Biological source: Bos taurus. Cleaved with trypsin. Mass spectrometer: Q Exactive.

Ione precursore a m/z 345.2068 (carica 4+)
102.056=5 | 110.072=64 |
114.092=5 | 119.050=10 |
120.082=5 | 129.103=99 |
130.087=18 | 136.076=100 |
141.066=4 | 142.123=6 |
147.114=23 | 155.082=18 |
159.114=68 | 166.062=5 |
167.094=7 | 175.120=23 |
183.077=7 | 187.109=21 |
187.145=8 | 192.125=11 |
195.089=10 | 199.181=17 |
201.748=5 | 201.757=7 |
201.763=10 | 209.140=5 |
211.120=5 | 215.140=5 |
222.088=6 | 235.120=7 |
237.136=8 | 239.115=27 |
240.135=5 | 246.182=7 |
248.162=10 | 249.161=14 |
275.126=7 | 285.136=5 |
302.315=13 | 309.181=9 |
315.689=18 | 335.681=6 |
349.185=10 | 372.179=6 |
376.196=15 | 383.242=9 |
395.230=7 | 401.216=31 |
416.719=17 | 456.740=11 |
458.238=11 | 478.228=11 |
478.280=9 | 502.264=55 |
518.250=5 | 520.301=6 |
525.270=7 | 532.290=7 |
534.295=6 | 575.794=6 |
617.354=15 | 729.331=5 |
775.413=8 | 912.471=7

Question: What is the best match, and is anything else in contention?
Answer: YLKEVKPHHVK (prob. 99%)

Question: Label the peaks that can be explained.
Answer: 147.114 (y1 +K), 246.182 (y2 +V), 383.242 (y3 +H), 192.125 (y3++), 520.301 (y4 +H), 617.354 (y5 +P), 309.181 (y5++), 534.295 (b4), 129.103 (y1-H2O), 130.087 (y1-NH3), 478.280 (y8-H2O++), 249.161 (a2), 372.179 (int. PHH), 102.056 (Imm-E), 110.072 (Imm-H), 136.076 (Imm-Y)

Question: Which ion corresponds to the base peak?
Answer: The annotation at m/z 136.076 is Imm-Y, which stands for the immonium ion of tyrosine.

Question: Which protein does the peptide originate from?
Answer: BOS complex subunit NCLN (NCLN, A0AAA9TFI9), residues 486 to 496.

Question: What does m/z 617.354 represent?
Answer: The signal at m/z 617.354 corresponds to y5, namely the last 5 residues (PHHVK), charge 1+.

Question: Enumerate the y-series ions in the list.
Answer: y1, y2, y3, y4 and y5.